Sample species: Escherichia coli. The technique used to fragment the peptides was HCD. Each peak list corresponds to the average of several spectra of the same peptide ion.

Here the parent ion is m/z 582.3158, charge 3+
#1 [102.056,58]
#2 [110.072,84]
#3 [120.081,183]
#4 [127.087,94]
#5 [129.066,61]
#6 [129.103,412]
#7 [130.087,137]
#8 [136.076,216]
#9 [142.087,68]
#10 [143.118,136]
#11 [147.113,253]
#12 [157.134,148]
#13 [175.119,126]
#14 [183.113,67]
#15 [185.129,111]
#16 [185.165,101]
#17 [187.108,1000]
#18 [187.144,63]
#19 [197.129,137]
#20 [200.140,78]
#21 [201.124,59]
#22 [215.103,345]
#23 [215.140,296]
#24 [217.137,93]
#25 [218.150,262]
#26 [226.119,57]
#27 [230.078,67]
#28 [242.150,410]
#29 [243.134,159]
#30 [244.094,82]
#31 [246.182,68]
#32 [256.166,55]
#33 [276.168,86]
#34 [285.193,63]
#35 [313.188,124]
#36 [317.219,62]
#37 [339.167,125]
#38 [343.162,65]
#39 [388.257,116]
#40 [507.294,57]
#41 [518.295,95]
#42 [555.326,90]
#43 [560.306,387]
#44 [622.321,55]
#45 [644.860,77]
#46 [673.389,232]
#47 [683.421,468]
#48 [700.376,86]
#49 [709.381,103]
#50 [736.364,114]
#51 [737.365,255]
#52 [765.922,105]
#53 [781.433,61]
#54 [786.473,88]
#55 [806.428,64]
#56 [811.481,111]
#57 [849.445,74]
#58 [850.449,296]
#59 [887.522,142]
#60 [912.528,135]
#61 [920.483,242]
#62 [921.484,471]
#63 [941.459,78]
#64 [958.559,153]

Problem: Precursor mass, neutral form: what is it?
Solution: 1743.926 Da, i.e. (m/z − 1.00728) × 3.

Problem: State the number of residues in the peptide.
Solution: The peptide is 17 residues long.

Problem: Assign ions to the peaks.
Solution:
187.108  a2
129.103  y1-H2O
242.150  internal AVA
560.306  y6
215.103  b2
218.150  y2
147.113  y1
673.389  y7
958.559  y10
887.522  y9
130.087  y1-NH3
388.257  y4
765.922  y15^2+
709.381  y14^2+
786.473  y8
700.376  y14-H2O^2+
244.094  internal GDA
941.459  b9-H2O
200.140  y2-H2O
644.860  y13^2+
343.162  internal GDAV
317.219  y3
201.124  y2-NH3
102.056  Imm-E

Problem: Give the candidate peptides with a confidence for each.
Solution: DVIESDKATLLGDAVAK
Chance of being right: 0.99

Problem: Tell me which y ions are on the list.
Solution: y1, y2, y3, y4, y6, y7, y8, y9, y10, y13, y14 and y15.